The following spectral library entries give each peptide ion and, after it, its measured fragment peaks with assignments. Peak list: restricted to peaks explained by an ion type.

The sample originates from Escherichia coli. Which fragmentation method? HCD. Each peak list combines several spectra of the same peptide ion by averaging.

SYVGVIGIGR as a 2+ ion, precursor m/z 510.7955
72.081 43 immonium V
86.097 100 immonium L/I
136.076 28 immonium Y
175.119 25 y1
185.165 15 internal VI-CO
213.160 7 internal VI
223.108 74 a2
251.102 35 b2
402.246 18 y4
515.330 21 y5
614.400 5 y6
671.420 42 y7
770.489 23 y8
Reliability: confident

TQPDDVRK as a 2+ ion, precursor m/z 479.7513
70.066 32 immonium P
72.081 12 immonium V
74.061 85 a1
84.045 14 immonium Q-NH3
84.081 24 immonium K-NH3
101.071 12 immonium Q
129.102 100 y1-H2O
147.113 6 y1
202.118 15 a2
212.103 16 b2-H2O
213.087 10 b2-NH3
230.113 89 b2
328.113 6 internal PDD
365.197 10 y6++
402.282 53 y3
517.309 18 y4
632.335 7 y5
729.388 68 y6
Reliability: confident